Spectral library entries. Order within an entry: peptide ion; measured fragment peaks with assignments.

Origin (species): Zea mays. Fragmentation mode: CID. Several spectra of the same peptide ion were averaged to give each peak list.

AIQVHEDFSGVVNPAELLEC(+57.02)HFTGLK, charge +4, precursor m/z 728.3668
411.217 105 internal-PAEL
505.586 175 y13+++
521.306 85 a5+
532.248 87
533.742 107 b10-H2O++
543.935 72
549.305 77 b5+
578.285 122
592.280 109 b11++
609.311 86 y10++
673.833 102 y11++
678.348 76 b6+
702.384 95 y6+
709.354 168 y12++
757.877 999 y13++
793.372 225 b7+
806.888 98
814.897 412 y14++
820.381 124
820.881 143
861.402 128
862.412 198 y7+
864.430 263 y15++
904.426 72
940.435 214 b8+
942.470 127 y17++
991.457 228 y8+
1027.471 85 b9+
1066.478 107 b10-H2O+
1084.493 522 b10+
1104.530 171 y9+
1183.559 301 b11+
1217.620 106 y10+
Estimated confidence: firm

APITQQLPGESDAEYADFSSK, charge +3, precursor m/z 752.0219
284.118 116 internal-PGE
321.170 86 y3+
371.152 62 internal-PGES
468.162 114
468.236 144 y4+
486.176 433 internal-PGESD
511.277 129 b5+
528.303 89
557.211 120 internal-PGESDA
583.262 279 y5+
619.297 104
639.336 595 b6+
654.298 716 y6+
654.813 109
668.243 77
686.251 272
724.423 158
734.405 97 b7-H2O+
735.395 171 b7-NH3+
742.801 137 y14-H2O++
808.346 54 y15++
817.360 999 y7+
906.493 141 b9+
928.390 84 y8-H2O+
946.401 521 y8+
1017.438 298 y9+
1035.531 221 b10+
1122.565 55 b11+
1132.462 144 y10+
1219.497 124 y11+
1237.594 81 b12+
Estimated confidence: firm

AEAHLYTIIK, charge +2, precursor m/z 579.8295
260.192 301 y2+
264.130 165
381.181 325 a4+
409.176 529 b4+
444.263 414 y7++
474.320 162 y4+
479.783 501 y8++
486.284 681
494.264 290 a5+
515.252 126 internal-HLYT
522.258 554 b5+
535.296 148 y9-H2O++
544.302 170 y9++
568.275 139
572.296 288
586.286 126
601.309 189
628.335 150
637.382 573 y5+
658.308 363
672.346 581
681.361 129
685.319 539 b6+
699.371 184
703.325 170
742.340 126
750.464 754 y6+
768.355 751 b7-H2O+
771.413 690
786.367 999 b7+
816.406 138
870.479 524
871.454 162 a8+
881.438 718 b8-H2O+
884.406 133
887.522 366 y7+
899.451 511 b8+
947.447 194
958.558 324 y8+
1012.533 241 b9+
Estimated confidence: firm

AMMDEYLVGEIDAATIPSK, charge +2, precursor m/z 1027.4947
331.191 788 y3+
444.274 146 y4+
449.145 106 b4+
545.320 156 y5+
550.192 72 a5+
578.185 230 b5+
610.208 123
616.357 123 y6+
687.392 123 y7+
713.252 154 a6+
723.291 196
741.248 440 b6+
751.321 84
753.366 92
771.379 85
802.419 266 y8+
822.359 220
826.335 134 a7+
854.330 580 b7+
915.502 260 y9+
925.403 94 a8+
953.398 562 b8+
1010.420 120 b9+
1044.542 174 y10+
1101.564 999 y11+
1139.460 99 b10+
1200.632 381 y12+
1313.716 166 y13+
Estimated confidence: firm